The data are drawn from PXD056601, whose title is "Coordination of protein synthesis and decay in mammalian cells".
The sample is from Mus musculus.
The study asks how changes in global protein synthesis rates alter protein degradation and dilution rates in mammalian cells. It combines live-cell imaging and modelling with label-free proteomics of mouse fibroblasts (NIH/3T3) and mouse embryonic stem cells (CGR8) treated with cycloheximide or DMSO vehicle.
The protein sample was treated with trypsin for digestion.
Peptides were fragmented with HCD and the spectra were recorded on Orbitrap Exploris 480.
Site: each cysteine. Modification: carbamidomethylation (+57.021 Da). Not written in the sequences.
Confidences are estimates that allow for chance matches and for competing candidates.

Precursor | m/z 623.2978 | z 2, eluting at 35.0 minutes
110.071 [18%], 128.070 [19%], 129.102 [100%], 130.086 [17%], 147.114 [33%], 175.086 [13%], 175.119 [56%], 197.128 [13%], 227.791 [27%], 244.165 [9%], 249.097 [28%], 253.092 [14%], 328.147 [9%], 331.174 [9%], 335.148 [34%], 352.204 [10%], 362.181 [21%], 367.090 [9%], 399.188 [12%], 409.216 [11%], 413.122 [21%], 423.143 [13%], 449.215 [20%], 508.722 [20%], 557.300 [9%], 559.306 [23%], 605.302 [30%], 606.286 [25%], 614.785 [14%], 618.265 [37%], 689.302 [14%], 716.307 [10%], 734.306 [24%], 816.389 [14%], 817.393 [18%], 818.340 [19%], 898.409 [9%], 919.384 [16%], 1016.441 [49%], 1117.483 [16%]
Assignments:
- 175.12: y1
- 335.15: y2
- 618.27: y5
- 689.30: y6
- 818.34: y7
- 919.38: y8
- 1016.44: y9
- 508.72: y9(2+)
- 1117.48: y10
- 557.30: b5
- 614.79: p-17(2+)
- 328.15: int(PTE)
- 399.19: int(PTEA)
Interpretation: KTPTEAPADCR (confidence 0.99)
Monoisotopic mass: 1244.5819 Da
Cleavages seen: 8 of 10
From protein: E3 ubiquitin-protein ligase HUWE1 (Huwe1, Q7TMY8)
Residues: 10-20
Neutral mass: 1244.581 Da
Order not shown by the fragments: P7-D9